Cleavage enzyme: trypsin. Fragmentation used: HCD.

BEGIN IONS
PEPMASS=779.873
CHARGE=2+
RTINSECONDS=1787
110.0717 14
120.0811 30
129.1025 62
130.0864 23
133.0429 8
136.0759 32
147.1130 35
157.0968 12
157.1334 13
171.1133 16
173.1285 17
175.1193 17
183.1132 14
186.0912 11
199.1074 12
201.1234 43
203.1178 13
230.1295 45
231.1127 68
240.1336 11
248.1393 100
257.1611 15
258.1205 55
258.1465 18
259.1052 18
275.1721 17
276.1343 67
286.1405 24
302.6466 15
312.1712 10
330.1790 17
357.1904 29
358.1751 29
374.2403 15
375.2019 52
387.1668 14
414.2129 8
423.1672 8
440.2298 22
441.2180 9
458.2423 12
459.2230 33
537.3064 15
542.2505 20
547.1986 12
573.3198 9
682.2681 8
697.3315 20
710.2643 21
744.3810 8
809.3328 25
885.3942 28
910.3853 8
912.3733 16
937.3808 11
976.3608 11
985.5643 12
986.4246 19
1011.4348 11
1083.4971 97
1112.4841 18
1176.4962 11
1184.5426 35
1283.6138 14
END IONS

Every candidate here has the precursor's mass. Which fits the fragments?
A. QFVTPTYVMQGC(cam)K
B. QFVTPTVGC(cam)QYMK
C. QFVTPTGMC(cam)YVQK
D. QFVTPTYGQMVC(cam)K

C, which is QFVTPTGMC(cam)YVQK. Series b and y, matched ions: 9 for A, 10 for B, 12 for C and 9 for D.

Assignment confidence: 0.99
Fragment annotation:
147.1130 → y1 +K
275.1721 → y2 +Q
374.2403 → y3 +V
537.3064 → y4 +Y
697.3315 → y5 +C(cam)
885.3942 → y7 +GM
1083.4971 → y9 +PT
542.2505 → y9^2
1184.5426 → y10 +T
1283.6138 → y11 +V
276.1343 → b2 +QF
375.2019 → b3 +V
129.1025 → y1-H2O
130.0864 → y1-NH3
257.1611 → y2-H2O
258.1465 → y2-NH3
258.1205 → b2-H2O
259.1052 → b2-NH3
357.1904 → b3-H2O
358.1751 → b3-NH3
458.2423 → b4-H2O
459.2230 → b4-NH3
248.1393 → a2
171.1133 → internal-TP-CO
173.1285 → internal-VT-CO
183.1132 → internal-VT-H2O
199.1074 → internal-TP
201.1234 → internal-VT
387.1668 → internal-PTGM
423.1672 → internal-C(cam)YV
547.1986 → internal-PTGMC(cam)
710.2643 → internal-PTGMC(cam)Y
120.0811 → immonium F
133.0429 → immonium C(cam)
136.0759 → immonium Y